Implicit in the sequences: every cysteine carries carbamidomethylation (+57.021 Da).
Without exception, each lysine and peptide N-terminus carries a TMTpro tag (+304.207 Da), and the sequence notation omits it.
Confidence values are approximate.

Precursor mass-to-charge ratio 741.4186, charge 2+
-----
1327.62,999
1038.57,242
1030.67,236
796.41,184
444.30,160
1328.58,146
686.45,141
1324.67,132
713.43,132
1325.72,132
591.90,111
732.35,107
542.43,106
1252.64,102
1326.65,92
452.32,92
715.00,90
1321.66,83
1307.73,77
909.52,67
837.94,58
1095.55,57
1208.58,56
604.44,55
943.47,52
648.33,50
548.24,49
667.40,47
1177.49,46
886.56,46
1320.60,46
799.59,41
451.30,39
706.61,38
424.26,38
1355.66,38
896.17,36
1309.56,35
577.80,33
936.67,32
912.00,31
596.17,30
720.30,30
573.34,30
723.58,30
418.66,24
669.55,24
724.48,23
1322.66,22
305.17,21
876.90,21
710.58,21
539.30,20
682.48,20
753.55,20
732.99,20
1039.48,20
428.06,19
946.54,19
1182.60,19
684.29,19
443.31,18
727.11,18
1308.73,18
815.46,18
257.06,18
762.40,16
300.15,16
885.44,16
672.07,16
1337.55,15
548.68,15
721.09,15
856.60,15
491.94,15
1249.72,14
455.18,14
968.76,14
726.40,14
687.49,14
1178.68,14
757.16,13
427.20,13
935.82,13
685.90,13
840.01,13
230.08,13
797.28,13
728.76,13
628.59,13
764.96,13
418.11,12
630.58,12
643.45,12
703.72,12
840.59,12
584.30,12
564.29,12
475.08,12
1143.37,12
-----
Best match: FSGAELEGLVR, probability 99%
Modified residues: only the fixed ones | Molecular formula: C60[13C]7H109N15[15N]2O20 | Monoisotopic mass: 1480.8210 Da | Explained intensity: 32% | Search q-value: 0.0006 | Protein match: Vesicle-fusing ATPase (Nsf, P46460) | Protein's organism: Mus musculus | Precursor neutral mass: 1480.823 Da | Peptide ends: one end was not made by the enzyme
Fragment assignments: 424.26 [a1] | 444.30 [y4] | 452.32 [b1] | 539.30 [b2] | 573.34 [y5] | 667.40 [b4] | 686.45 [y6] | 687.49 [y6 iso1] | 732.35 [p-H2O++] | 796.41 [b5] | 797.28 [b5 iso1] | 886.56 [y8] | 909.52 [b6] | 943.47 [y9] | 1030.67 [y10] | 1038.57 [b7] | 1039.48 [b7 iso1] | 1095.55 [b8] | 1208.58 [b9] | 1307.73 [b10] | 1308.73 [b10 iso1]

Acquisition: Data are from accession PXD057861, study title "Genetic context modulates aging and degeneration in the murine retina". organism=Mus musculus. Sample conditions: material: retina; mixed conditions: nine mouse strains at 4, 12 and 18 months, both sexes, plus pooled carrier channel. enzyme=trypsin. Precursors were fragmented using CID; instrument: Orbitrap Eclipse. Expect fragment mass errors of up to 0.5 m/z.